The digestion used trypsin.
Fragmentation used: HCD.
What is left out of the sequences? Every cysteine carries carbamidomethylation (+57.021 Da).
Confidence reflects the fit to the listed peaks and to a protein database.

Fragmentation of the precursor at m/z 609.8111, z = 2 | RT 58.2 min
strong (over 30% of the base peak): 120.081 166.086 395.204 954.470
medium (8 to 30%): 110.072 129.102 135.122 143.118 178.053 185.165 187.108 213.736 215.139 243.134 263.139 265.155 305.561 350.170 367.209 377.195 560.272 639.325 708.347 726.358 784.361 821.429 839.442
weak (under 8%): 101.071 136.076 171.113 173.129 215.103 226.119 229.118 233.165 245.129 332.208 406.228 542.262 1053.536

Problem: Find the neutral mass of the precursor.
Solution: 1217.608 Da, where the mass equals 2 times (m/z − 1.00728).

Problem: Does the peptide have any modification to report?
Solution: Negative.

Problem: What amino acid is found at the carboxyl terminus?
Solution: Phenylalanine (F).

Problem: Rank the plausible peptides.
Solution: GLSHPFSIDVF
Assignment confidence: 0.99

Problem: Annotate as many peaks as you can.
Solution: y1+ = 166.09, y2+ = 265.16, b2+ = 171.11, b4+ = 395.20, b6+ = 639.33, b7+ = 726.36, b8+ = 839.44, b9+ = 954.47, b10+ = 1053.54, b4-H2O+ = 377.20, b7-H2O+ = 708.35, b8-H2O+ = 821.43, a2+ = 143.12, a4+ = 367.21, internal DV-CO = 187.11, internal DV = 215.10, internal ID = 229.12, internal PF = 245.13, internal PFSID = 560.27, immonium H = 110.07, immonium F = 120.08

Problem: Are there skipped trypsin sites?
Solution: Zero.

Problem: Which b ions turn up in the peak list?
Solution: b2, b4, b6, b7, b8, b9 and b10.

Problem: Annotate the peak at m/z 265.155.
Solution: What appears at m/z 265.155 is y2+, namely the last 2 residues (VF), charge 1+.

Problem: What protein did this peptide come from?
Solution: Prolow-density lipoprotein receptor-related protein 1 (Lrp1, Q91ZX7), residues 4089 to 4099.